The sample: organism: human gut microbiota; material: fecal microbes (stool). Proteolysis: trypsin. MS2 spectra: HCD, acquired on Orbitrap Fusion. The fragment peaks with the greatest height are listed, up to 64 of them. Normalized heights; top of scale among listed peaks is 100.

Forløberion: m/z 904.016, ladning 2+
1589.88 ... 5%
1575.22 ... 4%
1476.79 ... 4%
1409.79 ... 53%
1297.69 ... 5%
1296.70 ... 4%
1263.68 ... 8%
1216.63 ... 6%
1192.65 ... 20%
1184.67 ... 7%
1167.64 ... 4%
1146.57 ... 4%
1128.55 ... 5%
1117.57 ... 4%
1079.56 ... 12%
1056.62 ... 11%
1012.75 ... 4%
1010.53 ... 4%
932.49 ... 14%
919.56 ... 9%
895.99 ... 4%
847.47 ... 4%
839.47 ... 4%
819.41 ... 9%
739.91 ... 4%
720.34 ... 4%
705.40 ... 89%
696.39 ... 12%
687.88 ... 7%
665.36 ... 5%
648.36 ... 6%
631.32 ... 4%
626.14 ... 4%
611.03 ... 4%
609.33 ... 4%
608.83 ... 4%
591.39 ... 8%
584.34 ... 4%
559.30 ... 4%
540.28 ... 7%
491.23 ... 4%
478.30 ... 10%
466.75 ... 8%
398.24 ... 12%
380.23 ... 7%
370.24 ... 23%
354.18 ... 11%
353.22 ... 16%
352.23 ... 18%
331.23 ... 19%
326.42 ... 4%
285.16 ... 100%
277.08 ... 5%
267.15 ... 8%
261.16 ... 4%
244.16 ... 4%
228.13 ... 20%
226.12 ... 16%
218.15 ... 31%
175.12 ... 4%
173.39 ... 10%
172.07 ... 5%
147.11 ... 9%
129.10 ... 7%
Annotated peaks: 147.11 y1 +K, 218.15 y2 +A, 331.23 y3 +I, 478.30 y4 +F, 591.39 y5 +L, 919.56 y8 +TQV, 1056.62 y9 +H, 1184.67 y10 +Q, 1409.79 y12 +PQ, 705.40 y12++, 847.47 y15++ +NGI, 228.13 b2 +IN, 285.16 b3 +G, 398.24 b4 +I, 1117.57 b10, 559.30 b10++, 1216.63 b11 +V, 608.83 b11++, 665.36 b12++ +L, 1476.79 b13 +F, 1589.88 b14 +I, 129.10 y1-H2O, 1167.64 y10-NH3, 648.36 y11-NH3++, 696.39 y12-H2O++, 267.15 b3-H2O, 380.23 b4-H2O, 370.24 a4, 172.07 NG internal, 226.12 PQ internal, 261.16 LF internal, 354.18 PQQ internal, 491.23 PQQH internal, 720.34 PQQHTQ internal, 609.33 b11++ 13C
Best hit: INGIPQQHTQVLFIAK (99%)
PTMs: none
Intensity explained: 73%
Precursor neutral mass: 1806.017 Da